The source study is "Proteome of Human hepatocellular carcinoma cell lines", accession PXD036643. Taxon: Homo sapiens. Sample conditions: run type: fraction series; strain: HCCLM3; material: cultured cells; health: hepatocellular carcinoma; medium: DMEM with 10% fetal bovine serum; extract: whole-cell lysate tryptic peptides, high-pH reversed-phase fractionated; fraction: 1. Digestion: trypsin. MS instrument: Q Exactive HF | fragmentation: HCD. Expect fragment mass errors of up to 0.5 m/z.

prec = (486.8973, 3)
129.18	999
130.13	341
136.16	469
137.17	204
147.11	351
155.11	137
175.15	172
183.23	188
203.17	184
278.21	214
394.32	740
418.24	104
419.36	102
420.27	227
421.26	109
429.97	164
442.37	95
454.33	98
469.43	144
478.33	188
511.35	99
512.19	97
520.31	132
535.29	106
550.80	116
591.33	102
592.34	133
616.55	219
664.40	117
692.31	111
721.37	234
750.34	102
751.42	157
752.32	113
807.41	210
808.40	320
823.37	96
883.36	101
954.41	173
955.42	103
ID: KVMAGNHGEDAAMK [secure, 99%]
Chemical formula: C59H99N19O20S2 | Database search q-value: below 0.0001 | Protein match: Late secretory pathway protein AVL9 homolog (AVL9, Q8NBF6) | Location: 279-292 | Observed mass: 1457.670 Da | Order taken from the database: K1-V2, A4-N6
Peak identities: y1-H2O (129.18), y1 (147.11), y7 (721.37), y4 (420.27), y12(2+) (616.55), y2 (278.21), y9-H2O (954.41), y3(2+) (175.15), y8(2+) (429.97), b10(2+) (520.31), y6 (664.40), y11(2+) (550.80), y5 (535.29), y9-H2O M+1 (955.42), b12(2+) (591.33), b10-H2O(2+) (511.35)